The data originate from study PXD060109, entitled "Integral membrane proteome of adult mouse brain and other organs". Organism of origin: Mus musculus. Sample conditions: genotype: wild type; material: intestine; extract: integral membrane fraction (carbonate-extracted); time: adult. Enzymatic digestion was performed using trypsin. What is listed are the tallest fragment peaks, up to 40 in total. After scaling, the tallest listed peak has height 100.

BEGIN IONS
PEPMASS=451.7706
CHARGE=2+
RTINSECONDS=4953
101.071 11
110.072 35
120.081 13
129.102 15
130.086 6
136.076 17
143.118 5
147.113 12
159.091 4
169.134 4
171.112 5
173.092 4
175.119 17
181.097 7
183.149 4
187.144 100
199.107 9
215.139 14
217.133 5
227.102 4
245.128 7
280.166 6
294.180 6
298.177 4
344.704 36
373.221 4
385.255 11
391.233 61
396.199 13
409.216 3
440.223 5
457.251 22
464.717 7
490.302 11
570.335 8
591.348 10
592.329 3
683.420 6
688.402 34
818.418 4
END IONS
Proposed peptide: TLPTVPFK
Confidence in the match: high
Also possible: -
PTMs: none | Intensity explained: 66% | Bond coverage: 6 of 7 | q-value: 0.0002 | Species: Mus musculus | Observed mass: 901.527 Da
Ion assignments: 120.081 = Imm-F; 129.102 = y1-H2O; 130.086 = y1-NH3; 147.113 = y1; 171.112 = internal PT-CO; 181.097 = internal PT-H2O; 187.144 = a2; 199.107 = internal PT; 215.139 = b2; 217.133 = internal PF-CO; 245.128 = internal PF; 280.166 = internal PTV-H2O; 294.180 = y2; 298.177 = internal PTV; 344.704 = y6++; 373.221 = y3-H2O; 391.233 = y3; 490.302 = y4; 591.348 = y5; 688.402 = y6